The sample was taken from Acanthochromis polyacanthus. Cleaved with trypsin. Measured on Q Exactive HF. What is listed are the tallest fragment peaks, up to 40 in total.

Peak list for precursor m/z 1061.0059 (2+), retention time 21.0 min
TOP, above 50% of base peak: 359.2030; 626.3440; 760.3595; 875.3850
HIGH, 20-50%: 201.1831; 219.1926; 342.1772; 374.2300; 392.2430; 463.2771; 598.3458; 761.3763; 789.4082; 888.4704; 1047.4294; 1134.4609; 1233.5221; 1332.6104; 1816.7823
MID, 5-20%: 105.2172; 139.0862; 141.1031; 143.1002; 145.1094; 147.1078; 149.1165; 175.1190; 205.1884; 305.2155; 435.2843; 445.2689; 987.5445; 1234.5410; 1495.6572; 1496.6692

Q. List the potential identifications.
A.
  (+304.21)-SAYYVVSGN(+0.98)DGASGEPSR	very strong

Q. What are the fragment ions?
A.
760.3595  y8
875.3850  y9
626.3440  b3
359.2030  y3
392.2430  b1
789.4082  b4
463.2771  b2
888.4704  b5
1134.4609  y12
598.3458  a3
1233.5221  y13
342.1772  y3-NH3
1047.4294  y11
1332.6104  y14
987.5445  b6
175.1190  y1
1496.6692  y15 13C
445.2689  b2-H2O
1495.6572  y15
435.2843  a2

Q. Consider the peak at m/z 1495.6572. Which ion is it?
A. That's y15 at m/z 1495.6572, in other words the last 15 residues (YVVSGNDGASGEPSR), charge 1+.

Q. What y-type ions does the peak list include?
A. y1, y3, y8, y9, y11, y12, y13, y14 and y15.

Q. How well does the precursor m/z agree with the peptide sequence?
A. The calculated m/z comes out at 1061.0055, for an error of +0.4 ppm.